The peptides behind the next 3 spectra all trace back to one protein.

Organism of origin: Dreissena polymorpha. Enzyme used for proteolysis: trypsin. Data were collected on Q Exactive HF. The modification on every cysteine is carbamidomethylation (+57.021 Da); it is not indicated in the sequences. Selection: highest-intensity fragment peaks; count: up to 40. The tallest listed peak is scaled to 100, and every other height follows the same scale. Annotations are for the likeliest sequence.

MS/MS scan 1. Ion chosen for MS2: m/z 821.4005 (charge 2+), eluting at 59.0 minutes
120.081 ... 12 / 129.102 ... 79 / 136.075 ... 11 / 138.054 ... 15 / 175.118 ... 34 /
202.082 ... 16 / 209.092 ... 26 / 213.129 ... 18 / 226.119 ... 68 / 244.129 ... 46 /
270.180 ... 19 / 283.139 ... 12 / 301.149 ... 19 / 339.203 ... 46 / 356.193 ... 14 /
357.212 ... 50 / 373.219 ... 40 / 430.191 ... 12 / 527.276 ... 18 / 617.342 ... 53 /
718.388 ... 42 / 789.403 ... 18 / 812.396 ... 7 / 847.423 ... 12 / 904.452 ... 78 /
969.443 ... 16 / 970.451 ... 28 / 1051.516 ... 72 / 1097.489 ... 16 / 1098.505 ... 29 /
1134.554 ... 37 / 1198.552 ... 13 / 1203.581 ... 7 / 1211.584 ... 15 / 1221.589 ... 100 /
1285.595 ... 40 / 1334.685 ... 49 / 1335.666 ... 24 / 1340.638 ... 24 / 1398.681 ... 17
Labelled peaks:
175.118 → y1 +R
373.219 → y3 +PT
617.342 → y5 +PF
718.388 → y6 +T
847.423 → y7 +E
904.452 → y8 +G
1051.516 → y9 +F
1198.552 → y10 +M(+15.99)
1285.595 → y11 +S
1398.681 → y12 +L
244.129 → b2 +DK
357.212 → b3 +L
356.193 → y3-NH3
1134.554 → y10-CH4SO
1221.589 → y11-CH4SO
226.119 → b2-H2O
339.203 → b3-H2O
789.403 → precursor-CH4SO²⁺
812.396 → precursor-H2O²⁺
120.081 → imm(F)
First choice: DKLSM(+15.99)FGETPFPTR (99%)

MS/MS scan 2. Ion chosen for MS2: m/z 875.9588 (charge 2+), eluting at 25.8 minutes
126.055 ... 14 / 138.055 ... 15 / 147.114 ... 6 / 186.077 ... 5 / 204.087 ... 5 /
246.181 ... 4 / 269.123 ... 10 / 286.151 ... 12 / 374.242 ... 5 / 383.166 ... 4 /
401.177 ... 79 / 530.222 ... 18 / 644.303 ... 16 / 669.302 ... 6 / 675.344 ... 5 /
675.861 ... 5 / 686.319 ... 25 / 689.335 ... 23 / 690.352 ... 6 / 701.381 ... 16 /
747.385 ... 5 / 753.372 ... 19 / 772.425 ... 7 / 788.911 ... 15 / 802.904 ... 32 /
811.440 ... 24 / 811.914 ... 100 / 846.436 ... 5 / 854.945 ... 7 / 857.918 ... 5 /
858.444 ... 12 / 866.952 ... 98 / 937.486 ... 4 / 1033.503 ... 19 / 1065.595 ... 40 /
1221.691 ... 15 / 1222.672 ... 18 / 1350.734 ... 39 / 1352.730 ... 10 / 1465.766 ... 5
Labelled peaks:
147.114 → y1 +K
246.181 → y2 +V
374.242 → y3 +Q
701.381 → y6 +PTE
772.425 → y7 +A
1065.595 → y10 +PPV
1221.691 → y11 +R
1350.734 → y12 +E
675.861 → y12²⁺
1465.766 → y13 +D
811.440 → y14²⁺ +R
286.151 → b2 +ER
401.177 → b3 +D
530.222 → b4 +E
686.319 → b5 +R
689.335 → b12²⁺
753.372 → b13²⁺ +Q
802.904 → b14²⁺ +V
269.123 → b2-NH3
383.166 → b3-H2O
669.302 → b5-NH3
1033.503 → b9-NH3
866.952 → precursor-H2O²⁺
First choice: ERDERPPVAPTEQVK (99%)

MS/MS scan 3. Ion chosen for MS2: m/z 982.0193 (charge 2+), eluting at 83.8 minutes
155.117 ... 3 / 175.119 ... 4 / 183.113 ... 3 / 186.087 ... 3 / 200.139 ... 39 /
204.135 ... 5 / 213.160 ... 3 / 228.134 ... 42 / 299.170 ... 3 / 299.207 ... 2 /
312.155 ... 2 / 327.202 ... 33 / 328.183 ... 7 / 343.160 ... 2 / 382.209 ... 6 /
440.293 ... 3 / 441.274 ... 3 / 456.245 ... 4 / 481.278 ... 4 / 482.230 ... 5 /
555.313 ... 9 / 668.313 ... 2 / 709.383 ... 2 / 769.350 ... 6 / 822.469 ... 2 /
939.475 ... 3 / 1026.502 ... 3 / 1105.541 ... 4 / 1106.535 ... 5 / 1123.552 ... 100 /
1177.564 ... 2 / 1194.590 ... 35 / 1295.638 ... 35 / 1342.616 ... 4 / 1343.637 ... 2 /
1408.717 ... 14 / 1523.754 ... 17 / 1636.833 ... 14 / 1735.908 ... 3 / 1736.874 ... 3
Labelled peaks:
175.119 → y1 +R
482.230 → y4 +GSY
668.313 → y5 +W
939.475 → y8 +GIT
1026.502 → y9 +S
1123.552 → y10 +P
1194.590 → y11 +A
1295.638 → y12 +T
1408.717 → y13 +L
1523.754 → y14 +D
1636.833 → y15 +L
1735.908 → y16 +V
228.134 → b2 +NI
327.202 → b3 +V
440.293 → b4 +L
555.313 → b5 +D
1105.541 → y10-H2O
1106.535 → y10-NH3
1177.564 → y11-NH3
822.469 → b8-H2O
200.139 → a2
299.207 → a3
213.160 → int(IV)
456.245 → int(PSGIT)
First choice: NIVLDLTAPSGITWGSYR (99%)

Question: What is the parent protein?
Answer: Uncharacterized protein (DPMN_108715, A0A9D4K9F4).

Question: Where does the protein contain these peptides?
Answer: NIVLDLTAPSGITWGSYR (123-140), ERDERPPVAPTEQVK (407-421), DKLSMFGETPFPTR (658-671).

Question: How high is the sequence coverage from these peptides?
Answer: Of the 1146 residues in the protein, the peptides cover 47, or 4%.